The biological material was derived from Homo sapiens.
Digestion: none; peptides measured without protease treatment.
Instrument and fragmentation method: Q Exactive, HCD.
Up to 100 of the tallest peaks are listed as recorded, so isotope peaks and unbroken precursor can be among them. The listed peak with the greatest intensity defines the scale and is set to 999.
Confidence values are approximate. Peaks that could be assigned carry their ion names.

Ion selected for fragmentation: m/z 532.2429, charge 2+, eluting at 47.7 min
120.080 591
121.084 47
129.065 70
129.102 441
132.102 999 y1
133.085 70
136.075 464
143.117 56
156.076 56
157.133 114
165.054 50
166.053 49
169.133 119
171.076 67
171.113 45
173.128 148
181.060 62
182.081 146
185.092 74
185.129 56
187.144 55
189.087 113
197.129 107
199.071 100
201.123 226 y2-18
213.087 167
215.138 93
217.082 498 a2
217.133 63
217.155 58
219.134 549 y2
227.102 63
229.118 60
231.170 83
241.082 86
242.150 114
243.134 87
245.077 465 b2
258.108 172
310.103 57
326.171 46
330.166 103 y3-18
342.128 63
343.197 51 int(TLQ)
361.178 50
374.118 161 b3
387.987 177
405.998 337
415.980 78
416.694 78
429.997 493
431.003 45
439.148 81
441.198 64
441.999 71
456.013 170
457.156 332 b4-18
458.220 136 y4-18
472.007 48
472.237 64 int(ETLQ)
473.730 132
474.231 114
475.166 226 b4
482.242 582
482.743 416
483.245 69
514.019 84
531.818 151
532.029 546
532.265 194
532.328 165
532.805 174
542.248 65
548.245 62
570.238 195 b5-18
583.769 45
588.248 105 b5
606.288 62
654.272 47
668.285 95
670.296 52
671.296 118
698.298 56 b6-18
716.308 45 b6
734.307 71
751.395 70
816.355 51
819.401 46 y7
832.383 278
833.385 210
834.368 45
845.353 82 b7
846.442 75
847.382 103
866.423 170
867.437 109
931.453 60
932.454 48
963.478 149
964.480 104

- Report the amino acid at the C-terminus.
  Leucine or isoleucine, symbol L/I.

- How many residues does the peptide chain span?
  9 residues long.

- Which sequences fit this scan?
    DEETLQESL: confident